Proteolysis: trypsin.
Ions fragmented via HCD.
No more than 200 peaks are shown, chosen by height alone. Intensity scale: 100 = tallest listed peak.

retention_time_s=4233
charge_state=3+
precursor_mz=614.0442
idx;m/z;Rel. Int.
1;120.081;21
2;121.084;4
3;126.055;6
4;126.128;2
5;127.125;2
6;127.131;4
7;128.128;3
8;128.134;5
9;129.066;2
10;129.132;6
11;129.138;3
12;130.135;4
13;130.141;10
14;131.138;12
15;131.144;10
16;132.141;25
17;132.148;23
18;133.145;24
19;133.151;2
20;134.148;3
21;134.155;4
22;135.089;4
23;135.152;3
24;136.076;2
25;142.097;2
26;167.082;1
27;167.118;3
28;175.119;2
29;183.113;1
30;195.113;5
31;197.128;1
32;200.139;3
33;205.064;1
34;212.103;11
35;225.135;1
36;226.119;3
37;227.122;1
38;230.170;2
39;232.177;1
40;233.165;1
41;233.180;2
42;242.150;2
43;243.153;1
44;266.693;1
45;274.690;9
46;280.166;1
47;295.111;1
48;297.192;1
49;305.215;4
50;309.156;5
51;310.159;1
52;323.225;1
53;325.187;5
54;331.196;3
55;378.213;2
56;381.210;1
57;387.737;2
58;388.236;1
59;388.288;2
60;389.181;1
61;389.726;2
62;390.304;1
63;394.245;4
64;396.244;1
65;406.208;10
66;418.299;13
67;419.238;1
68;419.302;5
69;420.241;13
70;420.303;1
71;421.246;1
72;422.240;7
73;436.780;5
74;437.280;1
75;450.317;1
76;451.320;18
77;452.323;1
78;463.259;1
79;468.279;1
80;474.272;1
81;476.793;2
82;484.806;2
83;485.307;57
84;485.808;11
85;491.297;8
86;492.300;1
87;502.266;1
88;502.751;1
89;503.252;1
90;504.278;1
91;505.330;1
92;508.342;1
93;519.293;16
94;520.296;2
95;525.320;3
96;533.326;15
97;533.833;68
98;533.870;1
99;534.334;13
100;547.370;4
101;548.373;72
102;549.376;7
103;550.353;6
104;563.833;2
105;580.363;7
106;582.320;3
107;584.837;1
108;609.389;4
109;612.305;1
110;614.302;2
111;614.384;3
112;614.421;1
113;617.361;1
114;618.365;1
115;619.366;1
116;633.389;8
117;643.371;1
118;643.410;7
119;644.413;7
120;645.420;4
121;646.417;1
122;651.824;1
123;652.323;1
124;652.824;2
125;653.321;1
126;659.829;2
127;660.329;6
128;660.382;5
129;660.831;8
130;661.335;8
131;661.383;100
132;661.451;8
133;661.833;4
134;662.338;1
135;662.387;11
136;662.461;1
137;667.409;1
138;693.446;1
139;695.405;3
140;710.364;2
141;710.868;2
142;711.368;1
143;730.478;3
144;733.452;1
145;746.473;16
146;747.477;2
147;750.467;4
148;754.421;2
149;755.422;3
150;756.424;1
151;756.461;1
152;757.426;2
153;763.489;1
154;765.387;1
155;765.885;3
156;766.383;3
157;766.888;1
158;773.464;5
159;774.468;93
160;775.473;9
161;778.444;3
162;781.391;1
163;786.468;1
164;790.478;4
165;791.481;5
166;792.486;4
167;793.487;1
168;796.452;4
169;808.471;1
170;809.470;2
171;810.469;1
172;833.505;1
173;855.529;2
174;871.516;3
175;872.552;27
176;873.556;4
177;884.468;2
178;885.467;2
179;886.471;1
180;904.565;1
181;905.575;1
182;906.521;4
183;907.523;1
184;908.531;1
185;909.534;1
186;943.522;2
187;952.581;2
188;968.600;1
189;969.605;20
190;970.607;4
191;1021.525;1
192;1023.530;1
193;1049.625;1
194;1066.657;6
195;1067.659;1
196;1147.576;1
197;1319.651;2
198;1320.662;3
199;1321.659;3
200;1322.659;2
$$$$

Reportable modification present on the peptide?
Yes. Modification list: a TMTpro tag on the N-terminus and a TMTpro tag on K11.

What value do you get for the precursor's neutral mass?
Using (m/z − 1.00728) × 3, the mass is 1839.111 Da.

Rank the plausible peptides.
[+304.2071]-DLQIPPPNLPK[+304.2071]
Assignment confidence: firm
Competing matches: none found

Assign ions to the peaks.
126.128 = tag reporter, 127.125 = tag reporter, 127.131 = tag reporter, 128.128 = tag reporter, 128.134 = tag reporter, 129.132 = tag reporter, 129.138 = tag reporter, 130.135 = tag reporter, 130.141 = tag reporter, 131.138 = tag reporter, 131.144 = tag reporter, 132.141 = tag reporter, 132.148 = tag reporter, 133.145 = tag reporter, 133.151 = tag reporter, 134.148 = tag reporter, 134.155 = tag reporter, 135.152 = tag reporter, 167.118 = internal-PP-28, 195.113 = internal-PP, 212.103 = internal-PN, 242.150 = internal-LQ, 274.690 = y(2)^2+, 305.215 = cleaved tag, 309.156 = internal-PPN, 310.159 = internal-PPN iso1, 325.187 = internal-PNL, 406.208 = internal-PPPN, 420.241 = b(1), 421.246 = b(1) iso1, 422.240 = internal-PPNL, 436.780 = y(5)^2+, 437.280 = y(5)^2+ iso1, 451.320 = y(1), 452.323 = y(1) iso1, 476.793 = y(6)-17^2+, 485.307 = y(6)^2+, 485.808 = y(6)^2+ iso1, 505.330 = a(2), 519.293 = internal-PPPNL, 520.296 = internal-PPPNL iso1, 525.320 = y(7)-17^2+, 533.326 = b(2), 533.833 = y(7)^2+, 534.334 = y(7)^2+ iso1, 548.373 = y(2), 549.376 = y(2) iso1, 633.389 = a(3), 643.371 = b(3)-18, 661.383 = b(3), 661.451 = y(3), 746.473 = a(4), 747.477 = a(4) iso1, 756.461 = b(4)-18, 774.468 = b(4), 775.473 = b(4) iso1, 855.529 = y(5)-17, 871.516 = b(5), 872.552 = y(5), 873.556 = y(5) iso1, 952.581 = y(6)-17, 969.605 = y(6), 970.607 = y(6) iso1, 1049.625 = y(7)-17, 1066.657 = y(7), 1067.659 = y(7) iso1

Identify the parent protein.
Glycogen phosphorylase, brain form (Pygb, Q8CI94), residues 832 to 842.